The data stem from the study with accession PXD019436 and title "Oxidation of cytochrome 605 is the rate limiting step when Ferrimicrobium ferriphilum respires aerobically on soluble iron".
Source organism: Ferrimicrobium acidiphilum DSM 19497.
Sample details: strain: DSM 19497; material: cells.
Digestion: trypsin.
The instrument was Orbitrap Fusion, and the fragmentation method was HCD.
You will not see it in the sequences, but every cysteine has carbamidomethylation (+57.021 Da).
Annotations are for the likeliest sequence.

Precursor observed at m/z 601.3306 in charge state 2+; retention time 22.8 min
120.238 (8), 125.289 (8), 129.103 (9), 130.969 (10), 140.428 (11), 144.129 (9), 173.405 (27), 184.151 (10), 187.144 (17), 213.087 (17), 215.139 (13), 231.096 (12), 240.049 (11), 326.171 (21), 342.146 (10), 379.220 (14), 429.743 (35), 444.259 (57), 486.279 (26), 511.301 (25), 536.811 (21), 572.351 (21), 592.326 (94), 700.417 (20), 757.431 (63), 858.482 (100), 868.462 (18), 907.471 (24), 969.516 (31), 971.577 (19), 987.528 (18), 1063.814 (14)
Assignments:
- y8, 858.482
- p-H2O^2, 592.326
- y7, 757.431
- y4, 444.259
- y8^2, 429.743
- y9^2, 486.279
- y5, 572.351
- y10^2, 536.811
- b3-H2O, 326.171
- y6, 700.417
- y9, 971.577
- b2-H2O, 213.087
- int TI-CO, 187.144
- y7^2, 379.220
- int TI, 215.139
- b2, 231.096
Interpretation: ETITGQKPATR
Assignment confidence: 0.99
PTMs: none; Elemental formula: C50H88N16O18; Theoretical neutral mass: 1200.6463 Da; Error: +0.3 ppm; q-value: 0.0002; From protein: Large ribosomal subunit protein uL5 (rplE, A0A0D8FXN9); Taxon: Ferrimicrobium acidiphilum; Precursor neutral mass: 1200.647 Da; Residues the ladder does not order: P8-R11